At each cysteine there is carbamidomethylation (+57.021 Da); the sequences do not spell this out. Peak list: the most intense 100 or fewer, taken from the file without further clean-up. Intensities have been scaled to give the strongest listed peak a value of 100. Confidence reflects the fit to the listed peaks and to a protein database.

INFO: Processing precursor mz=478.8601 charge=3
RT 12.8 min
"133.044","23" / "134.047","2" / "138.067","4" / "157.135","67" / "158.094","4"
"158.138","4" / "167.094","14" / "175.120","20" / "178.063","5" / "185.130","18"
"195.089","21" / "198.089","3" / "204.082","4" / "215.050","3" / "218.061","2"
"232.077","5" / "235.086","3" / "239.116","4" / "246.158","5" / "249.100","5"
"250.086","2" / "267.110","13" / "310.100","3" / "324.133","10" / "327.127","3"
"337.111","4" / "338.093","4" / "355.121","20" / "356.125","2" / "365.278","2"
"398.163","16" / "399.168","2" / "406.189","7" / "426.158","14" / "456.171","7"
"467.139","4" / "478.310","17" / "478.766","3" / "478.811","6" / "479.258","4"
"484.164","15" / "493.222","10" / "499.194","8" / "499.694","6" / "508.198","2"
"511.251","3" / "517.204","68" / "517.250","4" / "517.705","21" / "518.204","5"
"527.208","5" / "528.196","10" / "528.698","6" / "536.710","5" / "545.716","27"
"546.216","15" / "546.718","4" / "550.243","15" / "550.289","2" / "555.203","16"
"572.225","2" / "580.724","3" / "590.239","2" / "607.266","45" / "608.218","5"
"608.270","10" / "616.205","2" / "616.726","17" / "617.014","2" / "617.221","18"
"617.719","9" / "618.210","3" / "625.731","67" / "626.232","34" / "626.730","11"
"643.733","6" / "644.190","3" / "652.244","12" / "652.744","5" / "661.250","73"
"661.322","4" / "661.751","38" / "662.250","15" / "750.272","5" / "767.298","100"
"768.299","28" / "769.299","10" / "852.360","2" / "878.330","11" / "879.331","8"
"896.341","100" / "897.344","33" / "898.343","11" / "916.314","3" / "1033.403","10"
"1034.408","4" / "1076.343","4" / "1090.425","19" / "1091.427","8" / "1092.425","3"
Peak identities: 133.04 (immonium C(cam)), 134.05 (immonium C(cam) M+1), 157.14 (a2), 158.09 (y1-17), 158.14 (a2 M+1), 167.09 (int(GH-28)), 175.12 (y1), 185.13 (b2), 195.09 (int(GH)), 204.08 (int(AC-28)), 218.06 (int(CG)), 232.08 (int(AC)), 246.16 (y2), 267.11 (y5-17^2+), 324.13 (int(GHE)), 355.12 (int(CGH)), 356.13 (int(CGH) M+1), 406.19 (y3), 426.16 (int(ACGH)), 484.16 (int(CGHE)), 493.22 (y4), 508.20 (y9-18^2+), 517.20 (y9^2+), 517.71 (y9^2+ M+1), 518.20 (y9^2+ M+2), 536.71 (y10-18^2+), 545.72 (y10^2+), 546.22 (y10^2+ M+1), 546.72 (y10^2+ M+2), 550.24 (y5), 590.24 (y6-17), 607.27 (y6), 608.27 (y6 M+1), 616.73 (y11-18^2+), 617.22 (y11-17^2+), 617.72 (y11-17^2+ M+1), 625.73 (y11^2+), 626.23 (y11^2+ M+1), 626.73 (y11^2+ M+2), 652.24 (y12-18^2+), 652.74 (y12-18^2+ M+1), 661.25 (y12^2+), 661.75 (y12^2+ M+1), 662.25 (y12^2+ M+2), 750.27 (y7-17), 767.30 (y7), 768.30 (y7 M+1), 769.30 (y7 M+2), 878.33 (y8-18), 879.33 (y8-18 M+1), 896.34 (y8), 897.34 (y8 M+1), 898.34 (y8 M+2), 1033.40 (y9), 1034.41 (y9 M+1), 1090.43 (y10), 1091.43 (y10 M+1), 1092.43 (y10 M+2)
Peptide call: LACGHECGGSCAR (secure)
PTMs: only the fixed ones
Cleavages seen: 12 of 12
From protein: NFX1-type zinc finger-containing protein 1-like (LOC113498514, A0A7E5W1E6)
Taxon: Trichoplusia ni
Order taken from the database: none

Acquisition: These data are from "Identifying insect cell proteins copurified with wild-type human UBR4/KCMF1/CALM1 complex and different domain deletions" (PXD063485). Origin (species): Trichoplusia ni. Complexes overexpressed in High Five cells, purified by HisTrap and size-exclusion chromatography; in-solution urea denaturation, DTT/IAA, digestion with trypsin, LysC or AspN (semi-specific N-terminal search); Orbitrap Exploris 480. Experimental condition: strain: High Five cells; material: purified recombinant human UBR4/KCMF1/CALM1 complex with copurified insect proteins; extract: HisTrap affinity and size-exclusion purification. The digestion used trypsin. The fragmentation method was HCD, and the measurements were made on Orbitrap Exploris 480.